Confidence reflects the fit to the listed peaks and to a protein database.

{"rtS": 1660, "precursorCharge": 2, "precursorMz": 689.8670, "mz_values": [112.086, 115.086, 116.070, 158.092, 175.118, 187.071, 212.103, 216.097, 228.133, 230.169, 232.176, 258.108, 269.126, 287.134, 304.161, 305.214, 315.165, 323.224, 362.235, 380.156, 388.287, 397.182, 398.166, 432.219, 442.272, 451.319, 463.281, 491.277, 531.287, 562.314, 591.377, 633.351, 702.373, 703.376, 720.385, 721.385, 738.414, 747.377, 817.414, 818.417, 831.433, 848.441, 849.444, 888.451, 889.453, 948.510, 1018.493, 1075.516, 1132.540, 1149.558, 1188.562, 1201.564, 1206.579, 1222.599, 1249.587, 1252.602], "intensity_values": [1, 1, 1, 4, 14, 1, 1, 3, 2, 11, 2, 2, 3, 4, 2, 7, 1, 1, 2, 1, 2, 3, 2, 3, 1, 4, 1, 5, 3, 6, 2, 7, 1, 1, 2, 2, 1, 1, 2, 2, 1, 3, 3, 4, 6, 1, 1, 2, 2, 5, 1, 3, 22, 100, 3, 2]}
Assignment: (+304.21)-GEAASQVQER (very strong)
Mods: a TMTpro tag on the N-terminus | Elemental formula: C50[13C]7H96N16[15N]2O21 | Precursor mass error: +1.6 ppm | Explained intensity: 26% | Bonds covered: 9 of 9 | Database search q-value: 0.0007 | Species: Mus musculus | Measured neutral mass: 1377.719 Da | Order not fixed by the main ion series: none
Annotation: [(112.086, "immonium R-NH3"), (158.092, "y1-NH3"), (175.118, "y1"), (287.134, "y2-NH3"), (304.161, "y2"), (305.214, "whole tag"), (315.165, "SQV internal"), (362.235, "b1"), (432.219, "y3"), (463.281, "a2"), (491.277, "b2"), (531.287, "y4"), (562.314, "b3"), (633.351, "b4"), (702.373, "b5-H2O"), (720.385, "b5"), (817.414, "y7"), (818.417, "y7 isotope"), (848.441, "b6"), (888.451, "y8")]

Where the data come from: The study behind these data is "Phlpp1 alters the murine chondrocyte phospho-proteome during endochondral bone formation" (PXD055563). Taxon: Mus musculus. Conditions of this sample: material: chondrocytes; extract: total protein (unenriched); fraction: 09. Proteins were cut into peptides with trypsin. Measurements were performed with Orbitrap Fusion Lumos as the instrument.